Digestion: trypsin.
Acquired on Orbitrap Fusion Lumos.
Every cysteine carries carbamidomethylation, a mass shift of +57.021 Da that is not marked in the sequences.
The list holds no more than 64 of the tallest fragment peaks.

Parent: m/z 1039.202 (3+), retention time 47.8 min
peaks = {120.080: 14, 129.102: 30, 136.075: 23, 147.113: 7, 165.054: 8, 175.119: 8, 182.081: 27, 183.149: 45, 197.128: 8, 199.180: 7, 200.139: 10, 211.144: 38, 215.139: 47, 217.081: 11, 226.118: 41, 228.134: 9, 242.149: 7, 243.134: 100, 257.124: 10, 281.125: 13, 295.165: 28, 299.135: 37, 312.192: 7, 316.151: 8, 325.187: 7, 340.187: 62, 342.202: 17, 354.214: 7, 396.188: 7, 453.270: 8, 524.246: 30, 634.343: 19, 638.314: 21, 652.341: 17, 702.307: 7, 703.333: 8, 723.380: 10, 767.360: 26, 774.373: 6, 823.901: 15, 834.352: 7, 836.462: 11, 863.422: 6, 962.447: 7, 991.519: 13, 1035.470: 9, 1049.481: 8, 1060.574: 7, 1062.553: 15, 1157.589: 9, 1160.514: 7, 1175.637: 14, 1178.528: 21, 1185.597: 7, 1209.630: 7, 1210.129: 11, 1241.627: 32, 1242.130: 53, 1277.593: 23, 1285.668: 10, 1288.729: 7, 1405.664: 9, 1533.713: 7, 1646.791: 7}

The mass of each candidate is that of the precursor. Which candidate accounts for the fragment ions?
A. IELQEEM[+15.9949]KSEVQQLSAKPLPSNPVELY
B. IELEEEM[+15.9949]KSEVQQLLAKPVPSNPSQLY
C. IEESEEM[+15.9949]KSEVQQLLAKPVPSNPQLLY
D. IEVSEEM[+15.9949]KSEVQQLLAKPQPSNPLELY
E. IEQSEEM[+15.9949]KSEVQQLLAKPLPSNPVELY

D.

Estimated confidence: 99%
Peak identities:
* 136.08 = imm Y
* 182.08 = y1+
* 183.15 = internal-PL-CO
* 200.14 = internal-AK
* 211.14 = internal-PL
* 215.14 = a2+
* 217.08 = internal-SE
* 226.12 = internal-PQ
* 228.13 = internal-VQ
* 242.15 = internal-QL
* 243.13 = b2+
* 257.12 = internal-QQ
* 281.13 = internal-PSN-H2O
* 295.17 = y2+
* 299.14 = internal-PSN
* 316.15 = internal-EVS
* 325.19 = internal-NPL
* 340.19 = internal-PLE
* 342.20 = b3+
* 354.21 = internal-KPQ
* 396.19 = internal-PSNP
* 453.27 = internal-PLEL
* 524.25 = internal-PQPSN
* 634.34 = y5+
* 638.31 = internal-PSNPLE
* 703.33 = b12++
* 767.36 = b13++
* 823.90 = b14++
* 834.35 = b7+
* 962.45 = b8+
* 1049.48 = b9+
* 1157.59 = y10+
* 1160.51 = b10-H2O+
* 1178.53 = b10+
* 1241.63 = b22++
* 1242.13 = b22++ isotope
* 1277.59 = b11+
* 1285.67 = y11+
* 1405.66 = b12+
* 1533.71 = b13+
* 1646.79 = b14+